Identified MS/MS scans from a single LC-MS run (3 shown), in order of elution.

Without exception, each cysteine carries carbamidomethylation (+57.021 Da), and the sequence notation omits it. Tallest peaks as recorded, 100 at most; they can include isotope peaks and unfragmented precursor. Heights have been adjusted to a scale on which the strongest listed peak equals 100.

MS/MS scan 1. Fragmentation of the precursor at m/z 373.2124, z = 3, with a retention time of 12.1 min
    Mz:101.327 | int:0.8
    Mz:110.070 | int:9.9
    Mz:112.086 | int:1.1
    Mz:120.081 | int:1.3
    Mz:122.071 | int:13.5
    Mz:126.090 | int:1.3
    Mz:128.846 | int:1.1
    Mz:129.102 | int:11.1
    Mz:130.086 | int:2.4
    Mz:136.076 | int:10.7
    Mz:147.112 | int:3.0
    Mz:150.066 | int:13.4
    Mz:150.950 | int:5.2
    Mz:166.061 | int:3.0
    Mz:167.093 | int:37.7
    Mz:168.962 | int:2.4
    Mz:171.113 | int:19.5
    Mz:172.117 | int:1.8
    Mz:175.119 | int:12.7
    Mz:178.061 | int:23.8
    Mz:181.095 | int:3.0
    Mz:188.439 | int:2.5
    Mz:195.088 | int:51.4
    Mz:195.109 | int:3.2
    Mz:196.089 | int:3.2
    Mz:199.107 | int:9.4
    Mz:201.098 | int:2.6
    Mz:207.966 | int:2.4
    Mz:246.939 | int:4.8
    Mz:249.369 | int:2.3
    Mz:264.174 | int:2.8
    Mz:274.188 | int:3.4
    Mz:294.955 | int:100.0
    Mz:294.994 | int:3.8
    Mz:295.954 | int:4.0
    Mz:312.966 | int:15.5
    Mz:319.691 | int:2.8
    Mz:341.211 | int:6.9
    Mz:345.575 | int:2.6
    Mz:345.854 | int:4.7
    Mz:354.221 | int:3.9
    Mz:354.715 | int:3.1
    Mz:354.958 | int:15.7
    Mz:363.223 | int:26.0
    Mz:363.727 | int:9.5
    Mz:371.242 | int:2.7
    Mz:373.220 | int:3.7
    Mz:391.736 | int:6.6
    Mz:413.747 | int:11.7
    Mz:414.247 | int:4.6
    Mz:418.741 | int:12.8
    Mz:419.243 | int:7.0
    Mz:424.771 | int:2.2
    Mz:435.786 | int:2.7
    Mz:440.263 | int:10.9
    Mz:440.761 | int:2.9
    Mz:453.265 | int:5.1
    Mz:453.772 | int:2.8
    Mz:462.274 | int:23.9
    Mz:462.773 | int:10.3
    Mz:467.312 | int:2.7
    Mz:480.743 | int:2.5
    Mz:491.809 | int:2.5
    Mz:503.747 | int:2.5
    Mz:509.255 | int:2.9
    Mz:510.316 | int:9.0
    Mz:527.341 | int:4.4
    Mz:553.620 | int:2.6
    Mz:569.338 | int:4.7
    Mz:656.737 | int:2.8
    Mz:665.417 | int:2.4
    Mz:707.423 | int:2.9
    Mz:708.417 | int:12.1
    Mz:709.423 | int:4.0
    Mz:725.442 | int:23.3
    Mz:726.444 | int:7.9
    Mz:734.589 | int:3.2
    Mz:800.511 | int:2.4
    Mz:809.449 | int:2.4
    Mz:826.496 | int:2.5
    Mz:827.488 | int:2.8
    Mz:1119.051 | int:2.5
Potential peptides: {"GHPTPTPRVR": "99%"}
Fragment ions: 195.088 b2 | 167.093 a2 | 363.223 y6^2 | 462.274 y8^2 | 725.442 y6 | 175.119 y1 | 708.417 y6-NH3 | 413.747 y7^2 | 462.773 y8^2 isotope | 110.070 Imm-H | 363.727 y6^2 isotope | 510.316 y4-NH3 | 726.444 y6 isotope | 453.265 y8-H2O^2 | 414.247 y7^2 isotope | 527.341 y4 | 709.423 y6-NH3 isotope | 354.221 y6-H2O^2 | 274.188 y2 | 196.089 b2 isotope | 354.715 y6-NH3^2 | 707.423 y6-H2O | 264.174 y4^2 | 826.496 y7 | 112.086 Imm-R-NH3

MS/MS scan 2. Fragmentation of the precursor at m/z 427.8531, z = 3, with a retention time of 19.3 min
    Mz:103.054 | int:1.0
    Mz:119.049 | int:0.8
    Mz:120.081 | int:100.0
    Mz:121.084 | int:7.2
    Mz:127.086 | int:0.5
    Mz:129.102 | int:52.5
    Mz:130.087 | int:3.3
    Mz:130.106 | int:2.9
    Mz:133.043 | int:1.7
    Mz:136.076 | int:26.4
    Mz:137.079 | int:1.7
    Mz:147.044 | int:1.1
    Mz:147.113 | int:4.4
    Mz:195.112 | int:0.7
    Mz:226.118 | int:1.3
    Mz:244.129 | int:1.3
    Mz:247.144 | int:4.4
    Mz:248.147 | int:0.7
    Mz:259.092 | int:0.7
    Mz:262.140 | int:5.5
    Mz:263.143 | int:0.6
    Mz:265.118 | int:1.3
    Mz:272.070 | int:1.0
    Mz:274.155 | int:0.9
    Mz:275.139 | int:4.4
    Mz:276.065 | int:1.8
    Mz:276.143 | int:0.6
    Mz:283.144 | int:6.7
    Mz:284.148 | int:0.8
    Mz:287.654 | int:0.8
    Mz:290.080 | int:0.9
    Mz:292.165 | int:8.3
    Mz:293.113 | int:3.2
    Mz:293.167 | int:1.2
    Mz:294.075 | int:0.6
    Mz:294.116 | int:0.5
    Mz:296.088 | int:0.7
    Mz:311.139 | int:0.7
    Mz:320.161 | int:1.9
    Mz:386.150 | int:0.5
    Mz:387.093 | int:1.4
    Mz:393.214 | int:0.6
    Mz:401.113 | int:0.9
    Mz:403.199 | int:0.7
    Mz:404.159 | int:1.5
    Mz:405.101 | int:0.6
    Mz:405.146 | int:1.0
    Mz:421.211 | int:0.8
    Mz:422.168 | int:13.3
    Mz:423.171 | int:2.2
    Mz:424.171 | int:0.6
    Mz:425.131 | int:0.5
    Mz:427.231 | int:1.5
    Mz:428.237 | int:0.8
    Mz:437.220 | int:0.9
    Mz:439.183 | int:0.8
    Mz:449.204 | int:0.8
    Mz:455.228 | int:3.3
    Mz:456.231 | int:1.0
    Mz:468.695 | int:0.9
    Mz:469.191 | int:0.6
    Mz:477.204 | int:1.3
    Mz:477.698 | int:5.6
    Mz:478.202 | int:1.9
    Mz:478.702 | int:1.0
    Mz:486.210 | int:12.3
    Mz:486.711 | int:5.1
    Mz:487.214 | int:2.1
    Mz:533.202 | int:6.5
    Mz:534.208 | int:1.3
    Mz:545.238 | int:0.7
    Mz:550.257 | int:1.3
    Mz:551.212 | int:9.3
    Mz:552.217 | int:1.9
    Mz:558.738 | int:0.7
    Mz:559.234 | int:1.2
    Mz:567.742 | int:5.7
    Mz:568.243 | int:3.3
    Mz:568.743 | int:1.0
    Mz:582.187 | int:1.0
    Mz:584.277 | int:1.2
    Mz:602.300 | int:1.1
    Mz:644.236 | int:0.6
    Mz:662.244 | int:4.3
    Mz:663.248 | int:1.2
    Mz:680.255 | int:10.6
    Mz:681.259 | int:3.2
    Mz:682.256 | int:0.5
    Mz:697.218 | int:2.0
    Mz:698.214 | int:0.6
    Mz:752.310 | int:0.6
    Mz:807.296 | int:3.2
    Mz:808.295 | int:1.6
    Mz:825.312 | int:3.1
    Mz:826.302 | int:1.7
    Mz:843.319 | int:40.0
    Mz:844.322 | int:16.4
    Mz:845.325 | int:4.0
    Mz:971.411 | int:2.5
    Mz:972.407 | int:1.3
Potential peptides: {"FYKYEECDK": "99%"}
Fragment ions: 120.081 Imm-F | 129.102 y1-H2O | 843.319 y6 | 136.076 Imm-Y | 844.322 y6 isotope | 422.168 y3 | 486.210 y7^2 | 680.255 y5 | 551.212 y4 | 292.165 internal-YK | 121.084 Imm-F isotope | 283.144 a2 | 533.202 y4-H2O | 567.742 y8^2 | 477.698 y7-NH3^2 | 262.140 y2 | 486.711 y7^2 isotope | 147.113 y1 | 662.244 y5-H2O | 845.325 y6 2nd isotope | 568.243 y8^2 isotope | 455.228 internal-YKY | 130.087 y1-NH3 | 293.113 internal-YE | 681.259 y5 isotope | 825.312 y6-H2O | 130.106 y1-H2O isotope | 971.411 y7 | 423.171 y3 isotope | 487.214 y7^2 2nd isotope | 552.217 y4 isotope | 478.202 y7-NH3^2 isotope | 276.065 internal-CD | 137.079 Imm-Y isotope | 133.043 Imm-C(cam) | 404.159 y3-H2O | 972.407 y7 isotope | 265.118 internal-YE-CO | 534.208 y4-H2O isotope | 477.204 y7-H2O^2 | 244.129 y2-H2O | 663.248 y5-H2O isotope | 559.234 y8-NH3^2 | 293.167 internal-YK isotope | 602.300 b4 | 568.743 y8^2 2nd isotope | 456.231 internal-YKY isotope | 582.187 internal-YEEC | 478.702 y7-NH3^2 2nd isotope | 272.070 internal-EC-H2O | 405.146 y3-NH3 | 290.080 internal-EC | 284.148 a2 isotope | 421.211 internal-KYE | 259.092 internal-EE | 403.199 internal-KYE-H2O | 558.738 y8-H2O^2 | 311.139 b2 | 424.171 y3 2nd isotope | 263.143 y2 isotope | 294.116 internal-YE isotope

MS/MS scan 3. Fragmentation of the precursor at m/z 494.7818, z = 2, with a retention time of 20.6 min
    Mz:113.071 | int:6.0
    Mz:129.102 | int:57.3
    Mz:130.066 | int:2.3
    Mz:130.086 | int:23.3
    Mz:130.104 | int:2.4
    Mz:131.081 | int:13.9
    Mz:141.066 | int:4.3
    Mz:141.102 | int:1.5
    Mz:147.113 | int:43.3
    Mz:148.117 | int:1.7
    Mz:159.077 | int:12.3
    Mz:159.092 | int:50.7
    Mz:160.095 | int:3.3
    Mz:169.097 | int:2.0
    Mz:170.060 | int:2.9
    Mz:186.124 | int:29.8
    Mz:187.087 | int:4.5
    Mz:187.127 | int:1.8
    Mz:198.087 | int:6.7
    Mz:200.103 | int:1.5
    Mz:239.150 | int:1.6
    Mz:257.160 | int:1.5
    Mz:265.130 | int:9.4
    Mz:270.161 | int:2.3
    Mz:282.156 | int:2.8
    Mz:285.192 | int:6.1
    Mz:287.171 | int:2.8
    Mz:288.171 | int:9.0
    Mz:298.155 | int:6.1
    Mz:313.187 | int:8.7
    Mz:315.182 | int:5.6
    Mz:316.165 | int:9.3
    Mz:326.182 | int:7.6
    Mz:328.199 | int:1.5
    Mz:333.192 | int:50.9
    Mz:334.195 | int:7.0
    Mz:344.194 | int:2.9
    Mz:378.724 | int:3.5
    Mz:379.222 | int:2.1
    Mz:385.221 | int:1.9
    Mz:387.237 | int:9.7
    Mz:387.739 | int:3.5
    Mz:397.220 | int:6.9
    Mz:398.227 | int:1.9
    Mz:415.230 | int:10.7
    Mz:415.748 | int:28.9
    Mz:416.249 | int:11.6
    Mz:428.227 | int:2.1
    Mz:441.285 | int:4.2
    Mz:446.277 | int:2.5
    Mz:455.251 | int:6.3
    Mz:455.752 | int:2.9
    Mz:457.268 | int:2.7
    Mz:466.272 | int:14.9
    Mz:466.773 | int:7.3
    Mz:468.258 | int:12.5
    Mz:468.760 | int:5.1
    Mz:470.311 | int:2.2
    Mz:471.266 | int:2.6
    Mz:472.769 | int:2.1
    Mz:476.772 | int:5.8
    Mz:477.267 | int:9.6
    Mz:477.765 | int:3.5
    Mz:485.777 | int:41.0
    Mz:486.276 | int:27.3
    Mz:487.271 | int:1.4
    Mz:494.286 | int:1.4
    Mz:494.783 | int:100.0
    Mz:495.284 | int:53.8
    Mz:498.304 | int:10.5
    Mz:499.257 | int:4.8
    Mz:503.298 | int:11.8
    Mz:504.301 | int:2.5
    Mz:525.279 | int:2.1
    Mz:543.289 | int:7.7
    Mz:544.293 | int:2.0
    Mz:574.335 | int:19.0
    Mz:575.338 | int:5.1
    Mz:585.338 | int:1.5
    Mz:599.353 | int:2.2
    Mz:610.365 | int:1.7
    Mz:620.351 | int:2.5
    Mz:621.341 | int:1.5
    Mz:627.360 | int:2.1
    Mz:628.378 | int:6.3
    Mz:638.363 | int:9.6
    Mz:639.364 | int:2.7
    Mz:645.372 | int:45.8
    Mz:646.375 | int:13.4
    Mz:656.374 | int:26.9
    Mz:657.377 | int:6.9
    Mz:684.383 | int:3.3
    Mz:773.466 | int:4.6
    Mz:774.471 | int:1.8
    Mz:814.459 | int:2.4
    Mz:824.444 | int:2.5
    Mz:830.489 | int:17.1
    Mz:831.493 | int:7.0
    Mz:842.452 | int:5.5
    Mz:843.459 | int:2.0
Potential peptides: {"GTGKAAGIWK": "99%"}
Fragment ions: 494.783 parent^2 | 129.102 y1-H2O | 495.284 parent^2 isotope | 333.192 y2 | 159.092 Imm-W | 645.372 y6 | 147.113 y1 | 485.777 parent-H2O^2 | 186.124 internal-GK | 415.748 y8^2 | 486.276 parent-H2O^2 isotope | 656.374 b8 | 130.086 y1-NH3 | 574.335 y5 | 830.489 y8 | 466.272 y9^2 | 131.081 a2 | 646.375 y6 isotope | 468.258 b6-H2O | 159.077 b2 | 503.298 y4 | 416.249 y8^2 isotope | 415.230 b5 | 387.237 y7^2 | 638.363 b8-H2O | 316.165 y2-NH3 | 313.187 internal-AAGI | 543.289 b7 | 326.182 b4-H2O | 466.773 y9^2 isotope | 334.195 y2 isotope | 831.493 y8 isotope | 657.377 b8 isotope | 397.220 b5-H2O | 198.087 b3-H2O | 628.378 a8 | 315.182 y2-H2O | 842.452 b9 | 575.338 y5 isotope | 773.466 y7 | 141.066 b2-H2O | 387.739 y7^2 isotope | 378.724 y7-NH3^2 | 160.095 Imm-W isotope | 344.194 b4 | 287.171 internal-TGK | 639.364 b8-H2O isotope | 457.268 y9-H2O^2 | 446.277 y3 | 824.444 b9-H2O | 504.301 y4 isotope | 814.459 a9 | 525.279 b7-H2O | 428.227 internal-AGIW | 379.222 y7-NH3^2 isotope | 843.459 b9 isotope | 544.293 b7 isotope | 398.227 b5-H2O isotope | 774.471 y7 isotope | 187.127 internal-GK isotope | 148.117 y1 isotope | 328.199 internal-GKAA | 257.160 internal-GKA | 200.103 internal-AAG

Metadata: Recorded for this sample: run type: standard. Fragmentation type: HCD. Material: synthetic peptides.